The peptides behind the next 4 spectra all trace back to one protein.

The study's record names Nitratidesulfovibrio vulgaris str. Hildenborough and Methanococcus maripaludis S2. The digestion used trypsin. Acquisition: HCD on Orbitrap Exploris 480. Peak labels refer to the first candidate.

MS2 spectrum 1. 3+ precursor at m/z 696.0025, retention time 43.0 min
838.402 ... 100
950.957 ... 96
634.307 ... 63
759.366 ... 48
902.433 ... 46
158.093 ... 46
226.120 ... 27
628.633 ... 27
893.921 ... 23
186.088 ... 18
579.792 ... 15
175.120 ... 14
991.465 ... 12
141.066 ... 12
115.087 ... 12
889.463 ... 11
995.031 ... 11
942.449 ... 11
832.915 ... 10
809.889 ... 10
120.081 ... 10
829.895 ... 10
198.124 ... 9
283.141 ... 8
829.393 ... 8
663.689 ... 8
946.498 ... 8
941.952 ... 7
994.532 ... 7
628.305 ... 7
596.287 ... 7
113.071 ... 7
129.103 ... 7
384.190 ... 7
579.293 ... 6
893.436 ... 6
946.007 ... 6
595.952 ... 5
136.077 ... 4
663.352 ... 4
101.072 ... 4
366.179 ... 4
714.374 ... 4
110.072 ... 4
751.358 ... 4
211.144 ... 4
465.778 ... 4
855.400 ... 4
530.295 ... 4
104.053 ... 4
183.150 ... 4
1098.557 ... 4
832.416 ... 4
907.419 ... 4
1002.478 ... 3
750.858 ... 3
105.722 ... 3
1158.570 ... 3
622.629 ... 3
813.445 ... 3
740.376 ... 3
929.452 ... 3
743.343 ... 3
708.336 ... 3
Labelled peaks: 175.12 y1; 226.12 y3++; 579.29 y4; 708.34 y5; 855.40 y6; 1002.48 y7; 1158.57 y8; 579.79 y8++; 759.37 y11++; 809.89 y12++; 838.40 y13++; 902.43 y14++; 950.96 y15++; 634.31 y15+++; 186.09 b2; 283.14 b3; 628.31 y9-H2O++; 750.86 y11-NH3++; 829.39 y13-H2O++; 829.90 y13-NH3++; 893.92 y14-NH3++; 941.95 y15-H2O++; 942.45 y15-NH3++; 158.09 a2; 384.19 int(PQGT); 101.07 imm(Q); 120.08 imm(F); 751.36 y11-NH3++ isotope
Hits:
1. NAPQGTPFDRFFEQFER	0.99

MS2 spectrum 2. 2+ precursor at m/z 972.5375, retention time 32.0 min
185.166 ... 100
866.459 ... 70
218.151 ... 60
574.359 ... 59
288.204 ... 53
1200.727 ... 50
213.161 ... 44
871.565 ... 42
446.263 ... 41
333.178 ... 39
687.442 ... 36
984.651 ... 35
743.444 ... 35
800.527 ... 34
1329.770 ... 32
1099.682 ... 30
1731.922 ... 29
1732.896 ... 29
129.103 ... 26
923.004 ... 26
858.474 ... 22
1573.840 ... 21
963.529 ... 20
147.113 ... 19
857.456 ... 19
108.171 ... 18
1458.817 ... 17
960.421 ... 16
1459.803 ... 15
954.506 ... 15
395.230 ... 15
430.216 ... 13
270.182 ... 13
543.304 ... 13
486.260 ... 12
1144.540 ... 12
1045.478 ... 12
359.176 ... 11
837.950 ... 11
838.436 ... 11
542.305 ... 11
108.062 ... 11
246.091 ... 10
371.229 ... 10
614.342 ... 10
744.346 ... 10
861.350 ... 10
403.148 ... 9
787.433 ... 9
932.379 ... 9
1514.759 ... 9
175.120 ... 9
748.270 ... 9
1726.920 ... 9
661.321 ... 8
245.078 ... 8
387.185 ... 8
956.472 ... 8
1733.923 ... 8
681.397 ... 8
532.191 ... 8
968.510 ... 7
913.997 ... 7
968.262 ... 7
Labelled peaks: 147.11 y1; 218.15 y2; 333.18 y3; 446.26 y4; 574.36 y5; 687.44 y6; 800.53 y7; 871.57 y8; 984.65 y9; 1099.68 y10; 1200.73 y11; 1329.77 y12; 1458.82 y13; 1573.84 y14; 787.43 y14++; 837.95 y15++; 1731.92 y16; 866.46 y16++; 923.00 y17++; 213.16 b2; 270.18 b3; 371.23 b4; 486.26 b5; 744.35 b7; 960.42 b9; 1144.54 b11; 1726.92 b16; 129.10 y1-H2O; 857.46 y16-H2O++; 914.00 y17-H2O++; 185.17 a2; 963.53 parent-H2O++; 245.08 int(DE); 403.15 int(GTDE)
Hits:
1. VIGTDEETDLALLKIDAK	0.99

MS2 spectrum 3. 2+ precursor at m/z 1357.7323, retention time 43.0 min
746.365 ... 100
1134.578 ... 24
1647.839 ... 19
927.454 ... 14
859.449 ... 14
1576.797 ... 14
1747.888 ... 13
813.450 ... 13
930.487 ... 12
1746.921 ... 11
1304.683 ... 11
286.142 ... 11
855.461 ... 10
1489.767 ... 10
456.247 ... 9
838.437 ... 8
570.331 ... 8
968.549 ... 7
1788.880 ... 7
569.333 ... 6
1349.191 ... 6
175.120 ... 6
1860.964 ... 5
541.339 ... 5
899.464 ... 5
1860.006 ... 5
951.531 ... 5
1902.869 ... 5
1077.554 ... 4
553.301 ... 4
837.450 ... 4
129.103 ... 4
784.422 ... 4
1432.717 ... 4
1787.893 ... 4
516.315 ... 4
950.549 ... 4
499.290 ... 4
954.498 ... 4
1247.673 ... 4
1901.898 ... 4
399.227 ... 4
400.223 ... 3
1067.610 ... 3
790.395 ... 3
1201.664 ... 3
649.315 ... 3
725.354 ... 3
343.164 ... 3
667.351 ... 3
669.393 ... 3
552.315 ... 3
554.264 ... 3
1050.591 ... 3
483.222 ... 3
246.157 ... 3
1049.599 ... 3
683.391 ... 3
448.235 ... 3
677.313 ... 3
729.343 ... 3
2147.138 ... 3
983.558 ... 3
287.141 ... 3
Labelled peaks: 175.12 y1; 246.16 y2; 448.24 y4; 649.32 y6; 746.37 y7; 859.45 y8; 930.49 y9; 1077.55 y10; 1134.58 y11; 1247.67 y12; 1304.68 y13; 1489.77 y15; 1576.80 y16; 1647.84 y17; 1860.01 y19; 286.14 b3; 399.23 b4; 456.25 b5; 569.33 b6; 784.42 b8; 855.46 b9; 968.55 b10; 1067.61 b11; 729.34 y7-NH3; 837.45 b9-H2O; 838.44 b9-NH3; 1049.60 b11-H2O; 1050.59 b11-NH3; 541.34 a6; 400.22 int(INTA)
Hits:
1. GEVIGINTAIVASGQGIGFAIPSNMAAR	0.99
Probably mixed in: MQGFNVLHPMGWDAFGLPAENAAIK (2+, m/z 1357.67): 516.32 y5; 677.31 b6; 790.40 b7; 813.45 y8; 927.45 b8; 983.56 y10; 1201.66 y12; 1787.89 y17; 1901.90 b17

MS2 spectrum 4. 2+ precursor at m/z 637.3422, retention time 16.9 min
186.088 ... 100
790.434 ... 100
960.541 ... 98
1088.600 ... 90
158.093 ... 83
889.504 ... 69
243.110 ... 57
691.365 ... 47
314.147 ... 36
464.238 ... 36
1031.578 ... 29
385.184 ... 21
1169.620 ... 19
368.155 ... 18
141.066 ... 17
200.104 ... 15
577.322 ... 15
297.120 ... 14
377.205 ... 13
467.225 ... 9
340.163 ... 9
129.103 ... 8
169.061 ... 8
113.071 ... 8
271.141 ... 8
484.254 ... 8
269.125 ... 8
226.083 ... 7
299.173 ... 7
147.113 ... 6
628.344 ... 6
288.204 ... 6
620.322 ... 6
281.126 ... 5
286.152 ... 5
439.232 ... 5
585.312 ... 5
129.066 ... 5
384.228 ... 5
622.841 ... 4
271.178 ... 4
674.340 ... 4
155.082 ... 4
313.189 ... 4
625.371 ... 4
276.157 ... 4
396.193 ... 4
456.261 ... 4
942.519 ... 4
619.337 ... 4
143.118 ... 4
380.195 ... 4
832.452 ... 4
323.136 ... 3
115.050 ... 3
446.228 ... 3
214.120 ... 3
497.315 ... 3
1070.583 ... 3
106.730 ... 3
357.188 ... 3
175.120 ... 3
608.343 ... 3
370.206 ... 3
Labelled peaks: 147.11 y1; 276.16 y2; 377.21 y3; 464.24 y4; 577.32 y5; 691.37 y6; 790.43 y7; 889.50 y8; 960.54 y9; 1031.58 y10; 1088.60 y11; 186.09 b2; 243.11 b3; 314.15 b4; 385.18 b5; 484.25 b6; 129.10 y1-H2O; 446.23 y4-H2O; 674.34 y6-NH3; 1070.58 y11-H2O; 169.06 b2-NH3; 226.08 b3-NH3; 297.12 b4-NH3; 368.16 b5-NH3; 467.23 b6-NH3; 158.09 a2; 286.15 a4; 357.19 a5; 456.26 a6; 628.34 parent-H2O++; 129.07 int(AG); 200.10 int(AGA); 214.12 int(VN); 271.14 int(AGAA); 299.17 int(GAAV); 313.19 int(VVN); 384.23 int(AVVN)
Hits:
1. NAGAAVVNISTEK	0.99

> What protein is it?
Probable periplasmic serine endoprotease DegP-like (DVU_1468, Q72C16, Nitratidesulfovibrio vulgaris).

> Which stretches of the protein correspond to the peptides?
NAGAAVVNISTEK (37-49), NAPQGTPFDRFFEQFER (64-80), VIGTDEETDLALLKIDAK (136-153), GEVIGINTAIVASGQGIGFAIPSNMAAR (227-254).

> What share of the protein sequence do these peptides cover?
16%, that is 76 of 482 residues.